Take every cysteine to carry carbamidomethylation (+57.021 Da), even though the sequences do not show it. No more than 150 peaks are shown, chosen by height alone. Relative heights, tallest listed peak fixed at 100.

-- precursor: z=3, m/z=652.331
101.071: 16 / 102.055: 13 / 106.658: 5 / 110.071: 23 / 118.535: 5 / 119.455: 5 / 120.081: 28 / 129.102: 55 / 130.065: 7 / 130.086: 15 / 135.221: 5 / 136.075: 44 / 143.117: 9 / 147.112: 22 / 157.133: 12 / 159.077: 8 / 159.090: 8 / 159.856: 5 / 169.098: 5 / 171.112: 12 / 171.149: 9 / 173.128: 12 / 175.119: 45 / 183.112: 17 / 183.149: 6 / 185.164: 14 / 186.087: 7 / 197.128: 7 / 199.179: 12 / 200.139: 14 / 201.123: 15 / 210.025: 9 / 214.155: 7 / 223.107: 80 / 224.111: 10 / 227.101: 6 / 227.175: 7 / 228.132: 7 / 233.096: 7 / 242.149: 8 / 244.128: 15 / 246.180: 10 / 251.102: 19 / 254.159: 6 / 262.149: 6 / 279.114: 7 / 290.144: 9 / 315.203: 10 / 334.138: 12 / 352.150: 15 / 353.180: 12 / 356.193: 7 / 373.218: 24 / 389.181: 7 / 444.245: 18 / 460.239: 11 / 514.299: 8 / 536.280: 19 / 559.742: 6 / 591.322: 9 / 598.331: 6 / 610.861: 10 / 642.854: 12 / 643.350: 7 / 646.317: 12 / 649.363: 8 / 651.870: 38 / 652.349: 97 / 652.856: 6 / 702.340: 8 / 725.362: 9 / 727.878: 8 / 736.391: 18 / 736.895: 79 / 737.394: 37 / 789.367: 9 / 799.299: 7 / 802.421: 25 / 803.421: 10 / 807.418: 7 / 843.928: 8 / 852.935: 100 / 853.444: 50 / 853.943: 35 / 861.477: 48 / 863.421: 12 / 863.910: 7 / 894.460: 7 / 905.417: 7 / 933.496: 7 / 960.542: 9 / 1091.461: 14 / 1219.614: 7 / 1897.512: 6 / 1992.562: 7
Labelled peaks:
175.12,y1
373.22,y3
536.28,y4
649.36,y5
736.39,y6
807.42,y7
894.46,y8
1219.61,y11
736.90,y13++
802.42,y14++
852.94,y15++
251.10,b2
352.15,b3
356.19,y3-NH3
727.88,y13-H2O++
843.93,y15-H2O++
233.10,b2-H2O
334.14,b3-H2O
223.11,a2
646.32,prec-H2O+++
159.08,int SA
173.13,int SL-CO
183.11,int SL-H2O
197.13,int PV
201.12,int SL
254.16,int PR
102.06,Imm-E
136.08,Imm-Y
224.11,a2 13C
737.39,y13++ 13C
Interpretation: SYTMPRPVESASLYPTR
Match confidence: firm
Chemical formula: C86H135N23O27S
Calculated mass: 1953.9618 Da
Protein: Serine-threonine kinase receptor-associated protein (AXG93_868s1270, A0A176VK06)
Residues: 223-239
Taxon: Marchantia polymorpha
Precursor neutral mass: 1953.971 Da
Order taken from the database: S1-Y2, P5-R6, P7-E9, P15-T16

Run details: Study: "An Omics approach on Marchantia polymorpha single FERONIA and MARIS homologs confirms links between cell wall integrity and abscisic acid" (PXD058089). The analysed material came from Marchantia polymorpha. Recorded for this sample: run type: fraction series; material: thallus with rhizoids; pooled conditions: Tak-1, Tak-2, Mpfer-1, Mpmri-1; extract: strong cation exchange fractionation; fraction: SCX fraction 8. The enzyme used for digestion was trypsin. Spectra from Q Exactive Plus, fragmentation method HCD.